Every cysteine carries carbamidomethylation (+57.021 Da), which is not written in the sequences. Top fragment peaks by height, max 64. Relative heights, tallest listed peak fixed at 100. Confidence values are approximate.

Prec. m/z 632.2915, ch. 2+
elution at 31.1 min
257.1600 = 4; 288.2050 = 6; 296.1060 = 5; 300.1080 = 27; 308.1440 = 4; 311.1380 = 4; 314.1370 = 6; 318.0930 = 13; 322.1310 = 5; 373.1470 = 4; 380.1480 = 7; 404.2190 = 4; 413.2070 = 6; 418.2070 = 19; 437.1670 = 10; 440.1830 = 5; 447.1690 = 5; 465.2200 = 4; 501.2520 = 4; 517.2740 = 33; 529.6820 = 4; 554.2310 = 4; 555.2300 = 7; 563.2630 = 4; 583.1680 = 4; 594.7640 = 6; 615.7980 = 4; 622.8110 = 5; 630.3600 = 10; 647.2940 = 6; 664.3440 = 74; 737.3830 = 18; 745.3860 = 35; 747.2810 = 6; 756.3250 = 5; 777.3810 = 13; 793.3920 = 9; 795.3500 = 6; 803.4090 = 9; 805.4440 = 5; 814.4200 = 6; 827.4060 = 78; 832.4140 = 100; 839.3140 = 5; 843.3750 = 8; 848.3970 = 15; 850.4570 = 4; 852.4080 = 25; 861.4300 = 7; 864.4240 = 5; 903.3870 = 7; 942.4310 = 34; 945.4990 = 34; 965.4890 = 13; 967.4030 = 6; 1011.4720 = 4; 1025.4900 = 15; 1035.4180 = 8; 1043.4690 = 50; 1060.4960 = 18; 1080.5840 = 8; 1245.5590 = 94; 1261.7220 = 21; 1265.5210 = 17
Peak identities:
418.2070: y3 +NER
517.2740: y4 +V
664.3440: y5 +F
827.4060: y6 +Y
942.4310: y7 +D
1043.4690: y8 +T
437.1670: b4
594.7640: y9-H2O²⁺
380.1480: internal-YTD
Likeliest peptide: GYTDYFVNER, confident
Modified residues: none
Theoretical neutral mass: 1262.5568 Da
Matched intensity: 31%

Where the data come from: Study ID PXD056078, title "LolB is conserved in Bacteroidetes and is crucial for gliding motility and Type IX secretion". Material from Flavobacterium johnsoniae was analysed. The peptides come from proteins digested with trypsin. Spectrometer: timsTOF Pro.